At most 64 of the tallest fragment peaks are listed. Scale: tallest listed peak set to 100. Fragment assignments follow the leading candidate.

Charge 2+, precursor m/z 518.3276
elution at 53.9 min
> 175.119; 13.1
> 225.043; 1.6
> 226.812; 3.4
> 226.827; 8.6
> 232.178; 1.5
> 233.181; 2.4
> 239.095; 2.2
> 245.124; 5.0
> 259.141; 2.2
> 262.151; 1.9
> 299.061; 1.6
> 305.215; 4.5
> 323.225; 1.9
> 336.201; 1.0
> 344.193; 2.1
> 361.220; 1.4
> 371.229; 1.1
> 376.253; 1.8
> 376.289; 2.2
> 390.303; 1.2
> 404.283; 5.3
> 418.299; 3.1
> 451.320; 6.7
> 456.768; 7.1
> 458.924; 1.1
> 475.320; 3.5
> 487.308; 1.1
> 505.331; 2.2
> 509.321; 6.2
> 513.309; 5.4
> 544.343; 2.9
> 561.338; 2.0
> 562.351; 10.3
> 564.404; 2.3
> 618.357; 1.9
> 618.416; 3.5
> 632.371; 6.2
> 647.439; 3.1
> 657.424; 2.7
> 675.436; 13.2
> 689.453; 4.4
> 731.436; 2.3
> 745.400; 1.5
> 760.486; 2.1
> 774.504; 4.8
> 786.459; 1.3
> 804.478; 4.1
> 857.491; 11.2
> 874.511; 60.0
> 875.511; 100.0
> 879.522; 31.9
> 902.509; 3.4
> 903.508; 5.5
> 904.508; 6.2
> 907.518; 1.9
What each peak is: 175.119 = y1; 245.124 = y2-NH3; 262.151 = y2; 305.215 = tag ion; 344.193 = y3-NH3; 361.220 = y3; 371.229 = int ASLV; 376.289 = a1; 404.283 = b1; 475.320 = b2; 509.321 = p-H2O++; 544.343 = b3-H2O; 561.338 = y5; 562.351 = b3; 632.371 = y6; 647.439 = a4; 657.424 = b4-H2O; 675.436 = b4; 774.504 = b5
Proposed peptide: (+304.21)-VASLVSR
Probability correct: 99%
Mods: a TMTpro tag on the N-terminus
Molecular formula: C39[13C]7H83N11[15N]2O13
Precursor error: -0.2 ppm
Cleavages seen: 6 of 6
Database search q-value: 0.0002
Observed mass: 1034.641 Da
Order taken from the database: none

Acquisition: The protease used was trypsin. The measurements were made on Orbitrap Fusion Lumos.